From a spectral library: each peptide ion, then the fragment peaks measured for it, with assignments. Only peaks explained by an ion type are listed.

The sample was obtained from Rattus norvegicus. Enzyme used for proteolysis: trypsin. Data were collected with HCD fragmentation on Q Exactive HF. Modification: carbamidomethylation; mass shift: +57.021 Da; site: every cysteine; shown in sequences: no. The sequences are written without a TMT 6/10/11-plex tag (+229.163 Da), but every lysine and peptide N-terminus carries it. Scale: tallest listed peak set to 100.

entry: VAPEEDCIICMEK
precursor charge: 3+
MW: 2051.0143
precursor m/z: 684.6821
MZ	INTENSITY	assignment
102.056	11.6	immonium E
133.043	31.5	immonium C(cam)
230.171	44.2	tag ion
274.122	9.6	int(CI)
329.240	8.9	b1
376.276	74.2	y1
398.700	11.4	y4^2
400.276	46.1	b2
505.319	70.3	y2
626.374	39.6	b4
636.360	59.5	y3
755.417	22.0	b5
796.391	100.0	y4
870.444	35.1	b6
909.475	43.5	y5
1030.475	55.9	b7
1115.560	9.6	a8
1143.563	32.1	b8
1256.632	9.8	b9
END
Assignment confidence: secure, 99%

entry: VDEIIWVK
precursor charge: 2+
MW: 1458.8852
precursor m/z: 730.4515
MZ	INTENSITY	assignment
159.092	28.8	immonium W
230.171	100.0	tag ion
329.239	23.5	b1
376.276	69.0	y1
444.266	28.6	b2
475.344	20.3	y2
573.305	20.2	b3
686.397	23.8	b4
799.478	29.7	b5
985.555	17.4	b6
END
Assignment confidence: secure, 99%

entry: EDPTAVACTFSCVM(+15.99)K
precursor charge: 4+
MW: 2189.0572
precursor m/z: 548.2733
MZ	INTENSITY	assignment
120.081	77.2	immonium F
133.043	17.8	immonium C(cam)
230.171	72.8	tag ion
376.276	100.0	y1
459.317	28.9	y2-CH4SO
474.241	34.9	b2
523.312	45.1	y2
622.383	18.7	y3
654.330	29.1	b4-H2O
743.381	70.4	b5
869.445	16.2	y5
END
Assignment confidence: secure, 99%

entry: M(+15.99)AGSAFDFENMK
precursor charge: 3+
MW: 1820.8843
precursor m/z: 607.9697
MZ	INTENSITY	assignment
102.056	5.4	immonium E
120.081	100.0	immonium F
230.171	10.0	tag ion
235.108	12.2	int(FD-CO)
249.124	4.2	int(FE-CO)
263.102	14.2	int(FD)
277.118	5.1	int(FE)
376.275	42.8	y1
505.262	4.0	b3
507.319	20.1	y2
528.296	3.7	b4-CH4SO
574.285	3.8	b4-H2O
592.298	11.1	b4
599.334	7.3	b5-CH4SO
604.333	7.8	y3-NH3
621.360	31.1	y3
645.326	3.2	b5-H2O
663.335	32.2	b5
732.385	3.5	y4-H2O
733.380	8.1	y4-NH3
746.404	4.2	b6-CH4SO
750.398	8.8	y4
810.400	7.2	b6
861.428	20.7	b7-CH4SO
897.466	3.7	y5
925.433	30.8	b7
995.458	2.7	y6-NH3
1072.485	2.3	b8
END
Assignment confidence: secure, 99%